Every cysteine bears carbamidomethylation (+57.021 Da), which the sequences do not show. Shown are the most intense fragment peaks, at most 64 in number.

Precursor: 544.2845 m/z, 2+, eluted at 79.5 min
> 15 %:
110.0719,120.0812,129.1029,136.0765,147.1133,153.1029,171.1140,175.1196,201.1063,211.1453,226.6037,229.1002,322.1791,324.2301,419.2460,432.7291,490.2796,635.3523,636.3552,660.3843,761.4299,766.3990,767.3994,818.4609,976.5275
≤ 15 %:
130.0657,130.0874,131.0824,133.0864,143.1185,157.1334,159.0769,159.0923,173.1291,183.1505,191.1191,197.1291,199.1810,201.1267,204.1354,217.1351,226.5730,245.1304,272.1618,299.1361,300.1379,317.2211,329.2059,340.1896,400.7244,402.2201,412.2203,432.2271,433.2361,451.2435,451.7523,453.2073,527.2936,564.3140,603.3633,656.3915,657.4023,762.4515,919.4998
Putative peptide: [Gln->pyro-Glu]-QIPMAFLER
Chance of being right: 0.99
PTMs: cyclisation to pyroglutamate on the N-terminus; Formula: C50H78N12O13S; Mass error: +1.1 ppm; Backbone bonds with an ion: 6 of 8; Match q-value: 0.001; Observed mass: 1086.554 Da
Annotation:
* 120.08 = imm(F)
* 175.12 = y1
* 976.53 = y8
* 635.35 = y5
* 766.40 = y6
* 322.18 = b3
* 564.31 = y4
* 300.14 = internal PMA
* 197.13 = a2
* 432.23 = y7++

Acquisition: The sample was obtained from Arabidopsis thaliana. Experimental condition: strain: Col-0; genotype: wild type; treatment: 15N metabolic labelling. Protease used: trypsin. MS2 spectra: HCD, acquired on Orbitrap Exploris 240.